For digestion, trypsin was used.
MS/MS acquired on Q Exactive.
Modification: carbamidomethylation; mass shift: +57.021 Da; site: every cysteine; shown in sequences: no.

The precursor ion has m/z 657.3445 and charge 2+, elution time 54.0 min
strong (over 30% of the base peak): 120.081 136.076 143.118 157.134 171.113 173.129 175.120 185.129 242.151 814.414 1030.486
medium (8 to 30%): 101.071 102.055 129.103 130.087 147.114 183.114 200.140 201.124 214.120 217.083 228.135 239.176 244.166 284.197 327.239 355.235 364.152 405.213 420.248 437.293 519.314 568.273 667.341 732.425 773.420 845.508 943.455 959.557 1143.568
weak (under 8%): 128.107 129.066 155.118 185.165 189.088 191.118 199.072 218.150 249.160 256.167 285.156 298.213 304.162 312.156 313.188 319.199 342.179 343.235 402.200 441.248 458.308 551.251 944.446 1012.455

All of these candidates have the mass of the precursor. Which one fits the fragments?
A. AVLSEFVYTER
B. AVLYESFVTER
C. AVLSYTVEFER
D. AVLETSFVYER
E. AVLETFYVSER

AVLSEFVYTER, option A. The matched b and y ions number 11 for A, 7 for B, 7 for C, 6 for D and 6 for E.

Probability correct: 0.99
Fragment assignments: E immonium = 102.055, F immonium = 120.081, Y immonium = 136.076, a2 = 143.118, b2 = 171.113, internal LS-CO = 173.129, y1 = 175.120, internal LS-H2O = 183.114, internal SE-CO = 189.088, internal SE-H2O = 199.072, internal LS = 201.124, internal SE = 217.083, b3 = 284.197, y2 = 304.162, internal SEF = 364.152, y3 = 405.213, y4-NH3 = 551.251, y4 = 568.273, y5 = 667.341, y6 = 814.414, y7 = 943.455, y8 = 1030.486, y9 = 1143.568
Probably mixed in: IAGLNINVVTTAK/2 at m/z 657.39, with y1 = 147.114, b2 = 185.129, y2 = 218.150, b3 = 242.151, y3 = 319.199, b4 = 355.235, y4 = 420.248, y5 = 519.314, y7 = 732.425, y8 = 845.508, y9 = 959.557